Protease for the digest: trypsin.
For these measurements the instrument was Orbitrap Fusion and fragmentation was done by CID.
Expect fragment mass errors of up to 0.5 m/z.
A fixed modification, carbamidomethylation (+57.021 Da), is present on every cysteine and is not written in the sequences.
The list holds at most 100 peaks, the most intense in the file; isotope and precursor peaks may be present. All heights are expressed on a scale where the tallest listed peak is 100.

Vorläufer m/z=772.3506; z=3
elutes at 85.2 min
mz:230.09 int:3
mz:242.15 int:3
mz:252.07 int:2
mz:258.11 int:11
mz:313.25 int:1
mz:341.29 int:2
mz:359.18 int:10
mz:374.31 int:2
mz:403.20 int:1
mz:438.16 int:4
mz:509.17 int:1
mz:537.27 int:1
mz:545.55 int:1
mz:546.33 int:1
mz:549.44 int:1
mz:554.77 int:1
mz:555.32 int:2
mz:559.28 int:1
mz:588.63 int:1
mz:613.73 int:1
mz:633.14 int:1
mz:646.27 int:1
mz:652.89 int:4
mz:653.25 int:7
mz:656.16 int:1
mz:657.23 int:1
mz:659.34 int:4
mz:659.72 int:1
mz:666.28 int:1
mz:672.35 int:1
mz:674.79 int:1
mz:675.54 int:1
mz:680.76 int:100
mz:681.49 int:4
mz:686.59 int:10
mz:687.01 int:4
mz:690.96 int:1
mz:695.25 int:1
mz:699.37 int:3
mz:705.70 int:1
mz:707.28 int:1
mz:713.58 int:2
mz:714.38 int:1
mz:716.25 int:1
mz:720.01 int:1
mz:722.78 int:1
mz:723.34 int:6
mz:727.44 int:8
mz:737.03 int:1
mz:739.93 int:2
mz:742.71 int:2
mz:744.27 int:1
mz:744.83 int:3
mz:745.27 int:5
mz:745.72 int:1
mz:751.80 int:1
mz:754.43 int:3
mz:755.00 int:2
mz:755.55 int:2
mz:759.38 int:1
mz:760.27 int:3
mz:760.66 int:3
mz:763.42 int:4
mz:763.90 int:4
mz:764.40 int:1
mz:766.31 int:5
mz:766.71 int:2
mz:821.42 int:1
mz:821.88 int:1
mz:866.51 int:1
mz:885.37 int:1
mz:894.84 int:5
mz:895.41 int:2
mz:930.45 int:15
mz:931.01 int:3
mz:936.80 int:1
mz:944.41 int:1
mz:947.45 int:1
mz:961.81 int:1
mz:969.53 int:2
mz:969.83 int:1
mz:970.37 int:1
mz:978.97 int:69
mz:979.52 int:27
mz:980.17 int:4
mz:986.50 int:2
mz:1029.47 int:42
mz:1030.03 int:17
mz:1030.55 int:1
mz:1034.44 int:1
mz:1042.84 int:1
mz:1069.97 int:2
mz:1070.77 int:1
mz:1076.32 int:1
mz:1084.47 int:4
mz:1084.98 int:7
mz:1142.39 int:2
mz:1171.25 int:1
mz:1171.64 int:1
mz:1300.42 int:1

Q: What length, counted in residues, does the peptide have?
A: Residue count: 19.

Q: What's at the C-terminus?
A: That is lysine (K).

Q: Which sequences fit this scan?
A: AWTPAFYM(+15.99)SM(+15.99)KPEQFGYTK (prob. 0.99)

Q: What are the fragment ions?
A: 894.84 = y14++, 930.45 = y15++, 978.97 = y16++, 653.25 = y16+++, 1029.47 = y17++, 686.59 = y17+++, 258.11 = b2, 359.18 = b3, 1084.98 = b18++, 680.76 = y17-H2O+++, 438.16 = b4-H2O

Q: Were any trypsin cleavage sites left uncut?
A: None present.